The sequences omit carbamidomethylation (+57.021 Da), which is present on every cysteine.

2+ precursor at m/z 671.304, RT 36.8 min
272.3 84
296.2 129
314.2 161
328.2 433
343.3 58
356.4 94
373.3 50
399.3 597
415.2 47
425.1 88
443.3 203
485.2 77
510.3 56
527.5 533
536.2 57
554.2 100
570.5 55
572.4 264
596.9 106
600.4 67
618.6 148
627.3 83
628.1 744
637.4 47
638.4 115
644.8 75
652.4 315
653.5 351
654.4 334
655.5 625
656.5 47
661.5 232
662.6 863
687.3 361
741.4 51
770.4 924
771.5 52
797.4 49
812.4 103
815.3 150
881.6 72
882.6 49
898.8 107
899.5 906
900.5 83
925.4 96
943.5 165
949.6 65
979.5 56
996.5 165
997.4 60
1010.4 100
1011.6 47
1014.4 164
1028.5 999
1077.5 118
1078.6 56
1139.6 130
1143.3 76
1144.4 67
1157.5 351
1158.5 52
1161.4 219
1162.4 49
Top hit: SPEEEDQQAFR(+6), high
Formula: C49[13C]6H82N16O23; Calculated monoisotopic mass: 1340.5940 Da; Explained intensity: 76%; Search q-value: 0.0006; Protein: Nestin (Nes, Q6P5H2); Organism: Mus musculus
Explained peaks: 1028.5 y8; 770.4 y6; 899.5 y7; 662.6 precursor-H2O²⁺; 628.1 y10²⁺; 655.5 y5; 399.3 y3; 527.5 y4; 328.2 y2; 687.3 b6; 1157.5 y9; 572.4 b5; 1161.4 b10; 443.3 b4; 996.5 b9-H2O; 943.5 b8; 1014.4 b9; 314.2 b3; 815.3 b7; 1139.6 y9-H2O; 296.2 b3-H2O; 638.4 y5-NH3; 554.2 b5-H2O; 1010.4 y8-H2O; 925.4 b8-H2O; 425.1 b4-H2O; 900.5 y7+i; 510.3 y4-NH3; 771.5 y6+i; 1158.5 y9+i; 797.4 b7-H2O; 1162.4 b10+i; 637.4 y5-H2O; 656.5 y5+i; 415.2 a4

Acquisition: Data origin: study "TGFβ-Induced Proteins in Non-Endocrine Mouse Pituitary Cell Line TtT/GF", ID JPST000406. Sample from Mus musculus. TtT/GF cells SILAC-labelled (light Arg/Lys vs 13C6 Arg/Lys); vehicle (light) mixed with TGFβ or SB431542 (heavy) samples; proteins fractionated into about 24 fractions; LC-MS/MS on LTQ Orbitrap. Recorded for this sample: strain: TtT/GF; material: cultured cells; silac mix: vehicle (light) and SB431542 TGFβ receptor I inhibitor (heavy); fraction: fraction 1. Digested with trypsin. Instrument: LTQ Orbitrap. Low-resolution MS/MS; allow 0.5 m/z on fragment masses.